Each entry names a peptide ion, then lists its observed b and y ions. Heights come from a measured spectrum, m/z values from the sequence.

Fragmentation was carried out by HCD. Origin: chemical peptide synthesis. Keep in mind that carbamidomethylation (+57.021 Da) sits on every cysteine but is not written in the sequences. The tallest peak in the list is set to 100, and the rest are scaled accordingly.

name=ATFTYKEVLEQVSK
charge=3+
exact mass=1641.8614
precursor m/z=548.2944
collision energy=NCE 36
MZ  INTENSITY (%)  Ion
147.11  57  y1
173.09  55  b2
234.14  100  y2
333.21  42  y3
352.20  4  y6^2+
421.21  20  b4
461.27  38  y4
530.31  43  y9^2+
590.31  82  y5
611.84  16  y10^2+
662.36  24  y11^2+
703.40  81  y6
735.90  12  y12^2+
786.42  3  y13^2+
802.47  44  y7
841.41  24  b7
931.51  82  y8
940.48  10  b8
1059.60  35  y9
1222.67  10  y10

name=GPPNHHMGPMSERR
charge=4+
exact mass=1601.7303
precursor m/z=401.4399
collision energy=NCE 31
MZ  INTENSITY (%)  Ion
155.08  29  b2
166.11  15  y2^2+
175.12  26  y1
331.22  9  y2
367.51  21  y9^3+
386.17  2  b7^2+
388.20  9  y6^2+
413.19  42  y10^3+
416.71  36  y7^2+
451.21  15  y11^3+
482.23  70  y8^2+
483.56  76  y12^3+
547.29  3  y4
550.76  100  y9^2+
619.29  50  y10^2+
676.31  29  y11^2+
832.41  7  y7
963.45  3  y8

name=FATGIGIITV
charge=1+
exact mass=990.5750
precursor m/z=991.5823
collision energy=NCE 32
MZ  INTENSITY (%)  Ion
219.11  13  b2
219.13  20  y2
320.16  16  b3
332.22  7  y3
377.18  37  b4
490.27  38  b5
547.29  100  b6
660.37  63  b7
773.46  14  b8
874.50  3  b9

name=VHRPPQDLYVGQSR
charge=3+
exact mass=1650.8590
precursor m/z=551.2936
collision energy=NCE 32
MZ  INTENSITY (%)  Ion
175.12  13  y1
237.13  32  b2
262.15  2  y2
273.65  3  y5^2+
294.17  13  b5^2+
355.19  2  y6^2+
358.20  12  b6^2+
390.21  6  y3
393.24  17  b3
415.72  79  b7^2+
447.23  89  y4
472.26  39  b8^2+
546.30  97  y5
553.79  26  b9^2+
581.80  6  y10^2+
603.32  6  b10^2+
630.32  34  y11^2+
708.37  98  y12^2+
709.36  100  y6
715.40  3  b6
776.90  43  y13^2+
822.45  25  y7
830.43  40  b7
937.47  19  y8
943.51  23  b8
1065.53  2  y9
1106.57  7  b9
1259.64  2  y11